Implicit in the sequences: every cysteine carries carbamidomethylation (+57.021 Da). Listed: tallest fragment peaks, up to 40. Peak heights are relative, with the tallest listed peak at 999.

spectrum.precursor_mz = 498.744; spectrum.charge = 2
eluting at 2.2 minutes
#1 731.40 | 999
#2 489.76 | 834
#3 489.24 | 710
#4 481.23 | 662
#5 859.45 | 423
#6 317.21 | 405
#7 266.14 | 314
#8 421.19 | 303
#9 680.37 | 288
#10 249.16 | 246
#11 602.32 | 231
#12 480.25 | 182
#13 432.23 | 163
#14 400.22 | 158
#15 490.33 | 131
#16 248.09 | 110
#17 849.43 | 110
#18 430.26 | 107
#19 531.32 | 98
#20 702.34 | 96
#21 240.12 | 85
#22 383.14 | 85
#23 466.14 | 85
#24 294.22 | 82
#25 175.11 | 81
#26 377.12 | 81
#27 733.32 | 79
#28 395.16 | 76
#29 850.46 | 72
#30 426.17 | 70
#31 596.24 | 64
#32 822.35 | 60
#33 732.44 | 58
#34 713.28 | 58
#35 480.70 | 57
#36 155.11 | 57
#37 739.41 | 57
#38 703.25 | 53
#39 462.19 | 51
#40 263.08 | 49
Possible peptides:
* HQEAVDAAR, 0.99
Explained intensity: 60%; Backbone bonds with an ion: 7 of 8; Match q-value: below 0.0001; Source protein: Clathrin heavy chain (AB1Y20_005212, A0AB34J4Q6); Position in protein: 638-646
Annotated peaks: 175.11 [y1], 317.21 [y3], 432.23 [y4], 531.32 [y5], 602.32 [y6], 731.40 [y7], 859.45 [y8], 430.26 [y8++], 266.14 [b2], 395.16 [b3], 466.14 [b4], 680.37 [b6], 822.35 [b8], 713.28 [y7-H2O], 248.09 [b2-H2O], 249.16 [b2-NH3], 377.12 [b3-H2O], 733.32 [b7-H2O], 489.76 [parent-H2O++], 732.44 [y7 iso1]

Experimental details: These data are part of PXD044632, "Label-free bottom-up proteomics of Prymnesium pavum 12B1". The sample is from Prymnesium parvum. Sample conditions: strain: 12B1; material: lyophilized cell pellet; extract: tryptic peptides (urea/SDS lysate). Proteins were proteolysed with trypsin. Which instrument and fragmentation? Orbitrap Fusion and CID. Fragments were measured at unit resolution, so match them within 0.5 m/z.